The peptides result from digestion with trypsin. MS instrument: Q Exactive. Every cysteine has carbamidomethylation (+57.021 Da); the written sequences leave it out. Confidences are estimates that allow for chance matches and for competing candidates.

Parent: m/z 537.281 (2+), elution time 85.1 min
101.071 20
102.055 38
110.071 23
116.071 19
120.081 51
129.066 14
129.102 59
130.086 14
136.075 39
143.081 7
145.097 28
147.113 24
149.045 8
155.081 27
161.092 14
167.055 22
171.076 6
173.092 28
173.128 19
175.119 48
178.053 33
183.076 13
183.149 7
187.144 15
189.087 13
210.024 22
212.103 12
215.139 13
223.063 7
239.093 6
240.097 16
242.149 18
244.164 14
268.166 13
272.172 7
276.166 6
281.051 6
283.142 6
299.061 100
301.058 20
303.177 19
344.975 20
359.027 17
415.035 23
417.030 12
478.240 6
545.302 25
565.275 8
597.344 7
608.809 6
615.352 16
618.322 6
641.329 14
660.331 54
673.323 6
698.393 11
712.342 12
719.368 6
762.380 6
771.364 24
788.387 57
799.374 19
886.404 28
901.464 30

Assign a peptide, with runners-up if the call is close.
ATLQDLEQR - 0.99

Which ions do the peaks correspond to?
788.387 [y6]; 660.331 [y5]; 175.119 [y1]; 102.055 [imm(E)]; 901.464 [y7]; 173.092 [b2]; 145.097 [a2]; 155.081 [b2-H2O]; 545.302 [y4]; 771.364 [y6-NH3]; 101.071 [imm(Q)]; 303.177 [y2]; 268.166 [b3-H2O]

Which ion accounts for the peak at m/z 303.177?
m/z 303.177 represents y2, namely the last 2 residues (QR), charge 1+.

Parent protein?
Dystrophin (Dmd, P11531, Mus musculus), residues 2508 to 2516.